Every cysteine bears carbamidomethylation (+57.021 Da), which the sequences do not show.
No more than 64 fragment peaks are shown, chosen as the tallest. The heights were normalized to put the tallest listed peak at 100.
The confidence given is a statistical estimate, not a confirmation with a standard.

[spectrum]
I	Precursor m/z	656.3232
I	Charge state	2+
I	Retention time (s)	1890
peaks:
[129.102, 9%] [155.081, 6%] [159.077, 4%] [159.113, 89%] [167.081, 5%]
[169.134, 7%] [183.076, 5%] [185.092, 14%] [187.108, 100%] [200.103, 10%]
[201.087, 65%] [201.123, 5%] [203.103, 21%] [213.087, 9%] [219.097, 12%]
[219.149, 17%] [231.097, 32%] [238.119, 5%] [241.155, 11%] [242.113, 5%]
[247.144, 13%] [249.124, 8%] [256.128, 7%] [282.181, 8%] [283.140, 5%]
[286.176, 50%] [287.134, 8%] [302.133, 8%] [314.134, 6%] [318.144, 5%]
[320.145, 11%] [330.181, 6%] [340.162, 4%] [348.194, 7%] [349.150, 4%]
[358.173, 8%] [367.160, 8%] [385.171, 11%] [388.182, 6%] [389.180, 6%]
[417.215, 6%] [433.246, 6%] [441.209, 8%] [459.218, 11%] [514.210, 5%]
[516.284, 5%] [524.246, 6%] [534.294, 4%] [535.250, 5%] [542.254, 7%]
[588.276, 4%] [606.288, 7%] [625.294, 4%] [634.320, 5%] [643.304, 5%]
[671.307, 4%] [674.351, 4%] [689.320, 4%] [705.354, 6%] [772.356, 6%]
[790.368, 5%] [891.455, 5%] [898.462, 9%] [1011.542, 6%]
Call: SVVFTSAQATTEA
Estimated probability: 0.99
Could also be: none found
Elemental formula: C56H90N14O22 | Mass error: -2.7 ppm | Cleavages seen: 7 of 12 | Protein: Carbonic anhydrase 14 (CA14, Q9ULX7) | Location: 325-337 | Protein's organism: Homo sapiens | Precursor neutral mass: 1310.632 Da | Order not shown by the fragments: S1-V2, S6-A9, E12-A13
Annotated peaks:
y2	219.097
y3	320.145
b2	187.108
b3	286.176
b4	433.246
b5	534.294
b9	891.455
y2-H2O	201.087
y3-H2O	302.133
b5-H2O	516.284
b7-H2O	674.351
a2	159.113
int. SA	159.077
int. TT-H2O	185.092
int. AQ	200.103
int. TT	203.103
int. TE-H2O	213.087
int. VF-CO	219.149
int. TE	231.097
int. VF	247.144
int. FT	249.124
int. SAQ	287.134
int. VFT-H2O	330.181
int. VFT	348.194
int. SAQA	358.173
int. TSAQ	388.182

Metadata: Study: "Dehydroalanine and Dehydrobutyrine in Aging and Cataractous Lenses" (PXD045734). Species: Homo sapiens. The sample: material: lens fiber cells; extract: urea-insoluble fraction. Digest: trypsin. Acquired on Q Exactive with HCD.